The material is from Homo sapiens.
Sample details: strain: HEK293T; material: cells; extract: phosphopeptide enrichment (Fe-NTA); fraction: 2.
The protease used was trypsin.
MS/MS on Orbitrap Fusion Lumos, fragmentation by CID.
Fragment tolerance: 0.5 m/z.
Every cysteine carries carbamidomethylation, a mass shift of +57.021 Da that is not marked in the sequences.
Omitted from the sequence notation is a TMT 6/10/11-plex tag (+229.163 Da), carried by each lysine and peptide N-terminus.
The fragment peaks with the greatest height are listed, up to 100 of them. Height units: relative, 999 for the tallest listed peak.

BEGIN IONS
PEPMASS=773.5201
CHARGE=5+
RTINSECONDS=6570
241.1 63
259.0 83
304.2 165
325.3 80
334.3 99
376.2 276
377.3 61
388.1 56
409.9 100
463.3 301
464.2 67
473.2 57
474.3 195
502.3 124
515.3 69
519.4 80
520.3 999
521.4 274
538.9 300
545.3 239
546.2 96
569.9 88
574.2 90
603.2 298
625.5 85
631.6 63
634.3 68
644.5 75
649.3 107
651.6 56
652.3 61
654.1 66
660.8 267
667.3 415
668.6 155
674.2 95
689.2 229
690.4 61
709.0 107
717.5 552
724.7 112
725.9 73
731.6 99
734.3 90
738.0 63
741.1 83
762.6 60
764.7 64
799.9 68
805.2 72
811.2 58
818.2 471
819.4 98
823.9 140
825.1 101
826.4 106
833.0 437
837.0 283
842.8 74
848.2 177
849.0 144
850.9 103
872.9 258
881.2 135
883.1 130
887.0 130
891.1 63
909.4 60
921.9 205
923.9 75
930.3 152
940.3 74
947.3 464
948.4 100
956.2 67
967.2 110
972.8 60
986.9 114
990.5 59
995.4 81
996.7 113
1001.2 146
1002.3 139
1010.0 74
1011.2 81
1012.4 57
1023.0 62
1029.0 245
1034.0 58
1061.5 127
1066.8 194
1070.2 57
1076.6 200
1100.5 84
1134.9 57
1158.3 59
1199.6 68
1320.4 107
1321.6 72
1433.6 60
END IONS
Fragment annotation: 376.2 = y1; 463.3 = y2; 520.3 = y3; 667.3 = y4; 334.3 = y4²⁺; 569.9 = y9²⁺; 634.3 = y10²⁺; 833.0 = y13²⁺; 574.2 = b3; 689.2 = b4; 818.2 = b5; 947.3 = b6; 538.9 = b7²⁺; 1320.4 = b9; 1433.6 = b10; 717.5 = b10²⁺; 986.9 = b14²⁺; 1100.5 = b16²⁺; 502.3 = y3-H2O; 649.3 = y4-H2O; 930.3 = b6-NH3; 377.3 = y1 13C; 464.2 = y2 13C; 521.4 = y3 13C; 690.4 = b4 13C; 948.4 = b6 13C
Interpretation: DDNDEEEEDIDFFEDIDS(ph)DEDEGGLFGSK
How sure: 0.99
Mods: phosphorylation on S18
Precursor error: -0.8 ppm
Share of listed intensity explained: 43%
Precursor neutral mass: 3862.564 Da
Order not fixed by the main ion series: D1-N3, E8-D9, D11-E14, D15-I16, D17-D19, D21-L25